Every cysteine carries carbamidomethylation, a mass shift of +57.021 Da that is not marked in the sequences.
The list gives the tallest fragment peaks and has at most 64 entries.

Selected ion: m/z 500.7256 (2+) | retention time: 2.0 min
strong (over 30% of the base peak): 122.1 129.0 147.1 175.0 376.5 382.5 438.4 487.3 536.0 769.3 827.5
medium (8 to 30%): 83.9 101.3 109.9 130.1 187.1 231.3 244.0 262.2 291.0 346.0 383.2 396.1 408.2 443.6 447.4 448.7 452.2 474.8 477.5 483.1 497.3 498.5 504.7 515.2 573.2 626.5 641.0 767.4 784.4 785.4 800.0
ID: SSGQHQNDK - 99%
PTMs: none
Calculated monoisotopic mass: 999.4370 Da
Precursor mass error: -0.3 ppm
Explained intensity: 26%
Backbone bonds with an ion: 4 of 8
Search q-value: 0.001
From protein: Basigin (BSG, P35613)
Location: 367-375
Protein's organism: Homo sapiens
Observed mass: 999.437 Da
Peak annotations:
ion	m/z
y1-H2O+	129.0
y1+ or a2+	147.1
b2+	175.0
y2+	262.2
b5+	497.3
y6+	769.3

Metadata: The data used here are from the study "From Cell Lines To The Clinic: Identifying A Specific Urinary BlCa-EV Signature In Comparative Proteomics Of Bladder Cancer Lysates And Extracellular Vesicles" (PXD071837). Sample origin: Homo sapiens. Protease used: trypsin. Precursors were fragmented using HCD; instrument: Orbitrap Eclipse. Low-resolution MS/MS; allow 0.5 m/z on fragment masses.